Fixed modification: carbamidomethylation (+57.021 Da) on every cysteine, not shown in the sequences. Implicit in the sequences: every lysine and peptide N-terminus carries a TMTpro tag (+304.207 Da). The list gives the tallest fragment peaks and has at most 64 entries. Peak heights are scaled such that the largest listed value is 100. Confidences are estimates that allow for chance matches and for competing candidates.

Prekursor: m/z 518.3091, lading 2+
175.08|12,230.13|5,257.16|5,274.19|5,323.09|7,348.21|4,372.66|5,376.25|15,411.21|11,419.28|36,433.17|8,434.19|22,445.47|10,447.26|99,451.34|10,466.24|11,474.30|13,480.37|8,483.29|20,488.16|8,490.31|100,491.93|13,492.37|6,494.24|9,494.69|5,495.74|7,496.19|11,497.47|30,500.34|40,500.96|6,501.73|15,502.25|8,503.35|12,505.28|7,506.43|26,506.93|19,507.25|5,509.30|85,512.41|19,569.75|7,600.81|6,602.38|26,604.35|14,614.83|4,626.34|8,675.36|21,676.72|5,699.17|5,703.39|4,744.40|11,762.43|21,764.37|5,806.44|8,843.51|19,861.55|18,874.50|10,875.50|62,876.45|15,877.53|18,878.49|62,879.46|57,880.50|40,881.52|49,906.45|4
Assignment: EAVASVR
Assignment confidence: very strong
Modified residues: only the fixed ones | Elemental formula: C38[13C]7H79N11[15N]2O14 | Monoisotopic mass: 1034.6045 Da | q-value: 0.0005 | Source protein: NADH-quinone oxidoreductase subunit D (nuoD, A0A291QD97) | Species: Streptomyces formicae
Assigned peaks:
175.08: y1
274.19: y2
602.38: y6
434.19: b1
505.28: b2
604.35: b3
675.36: b4
762.43: b5
861.55: b6
744.40: b5-H2O
843.51: b6-H2O
509.30: precursor-H2O 2+

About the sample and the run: In terms of species, the sample is from Streptomyces formicae. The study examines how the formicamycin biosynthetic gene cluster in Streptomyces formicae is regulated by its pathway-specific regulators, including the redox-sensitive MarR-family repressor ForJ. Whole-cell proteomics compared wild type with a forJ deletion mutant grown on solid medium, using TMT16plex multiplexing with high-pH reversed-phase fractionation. Experimental condition: material: whole-cell biomass; medium: SFM agar; time: 5 days growth. Digestion protease: trypsin. Peptides were fragmented with CID and the spectra were recorded on Orbitrap Eclipse. Fragment masses are of low resolution, good to about 0.5 m/z.